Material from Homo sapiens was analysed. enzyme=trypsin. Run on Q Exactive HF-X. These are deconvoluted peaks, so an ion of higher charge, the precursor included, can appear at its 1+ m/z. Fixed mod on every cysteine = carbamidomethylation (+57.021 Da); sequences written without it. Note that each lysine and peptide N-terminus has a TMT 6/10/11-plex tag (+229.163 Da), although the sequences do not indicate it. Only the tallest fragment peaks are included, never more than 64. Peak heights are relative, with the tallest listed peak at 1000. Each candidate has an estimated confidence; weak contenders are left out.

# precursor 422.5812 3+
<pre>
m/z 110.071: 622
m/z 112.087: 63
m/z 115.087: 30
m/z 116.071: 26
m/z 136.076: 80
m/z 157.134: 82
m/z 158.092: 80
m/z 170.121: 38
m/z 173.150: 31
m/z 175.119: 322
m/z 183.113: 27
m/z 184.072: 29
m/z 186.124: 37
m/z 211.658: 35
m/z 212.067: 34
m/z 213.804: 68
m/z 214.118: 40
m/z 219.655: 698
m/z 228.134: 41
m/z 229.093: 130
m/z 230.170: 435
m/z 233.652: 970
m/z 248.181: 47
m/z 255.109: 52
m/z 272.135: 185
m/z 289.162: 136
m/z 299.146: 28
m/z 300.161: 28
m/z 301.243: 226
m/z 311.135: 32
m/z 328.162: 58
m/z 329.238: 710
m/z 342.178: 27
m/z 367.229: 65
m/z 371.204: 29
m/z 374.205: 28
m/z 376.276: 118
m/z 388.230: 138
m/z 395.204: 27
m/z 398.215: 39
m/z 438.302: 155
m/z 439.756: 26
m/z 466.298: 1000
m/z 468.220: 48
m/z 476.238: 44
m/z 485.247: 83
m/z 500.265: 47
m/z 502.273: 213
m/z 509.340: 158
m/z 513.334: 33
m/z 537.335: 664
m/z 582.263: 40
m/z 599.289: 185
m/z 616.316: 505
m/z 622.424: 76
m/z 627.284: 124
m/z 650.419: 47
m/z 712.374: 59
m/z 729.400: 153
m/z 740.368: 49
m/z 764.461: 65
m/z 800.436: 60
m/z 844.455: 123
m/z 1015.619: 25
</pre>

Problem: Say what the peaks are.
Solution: 175.12 (y1 +R); 289.16 (y2 +N); 388.23 (y3 +V); 502.27 (y4 +N); 616.32 (y5 +N); 729.40 (y6 +L); 800.44 (y7 +A); 329.24 (b1 +V); 466.30 (b2 +H); 233.65 (b2²⁺); 537.34 (b3 +A); 650.42 (b4 +L); 764.46 (b5 +N); 439.76 (b6²⁺ +N); 158.09 (y1-NH3); 272.14 (y2-NH3); 371.20 (y3-NH3); 485.25 (y4-NH3); 599.29 (y5-NH3); 712.37 (y6-NH3); 301.24 (a1); 438.30 (a2); 509.34 (a3); 622.42 (a4); 186.12 (int. NV-CO); 214.12 (int. NV); 228.13 (int. LN); 229.09 (int. NN); 328.16 (int. NNV); 342.18 (int. LNN); 110.07 (H immonium); 112.09 (R-NH3 immonium); 230.17 (tag ion)

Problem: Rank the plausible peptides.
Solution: VHALNNVNR, 99%

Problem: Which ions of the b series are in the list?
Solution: b1, b2, b3, b4, b5 and b6.

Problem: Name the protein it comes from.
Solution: Utrophin (UTRN, P46939), residues 87 to 95.

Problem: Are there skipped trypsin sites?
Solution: No missed sites.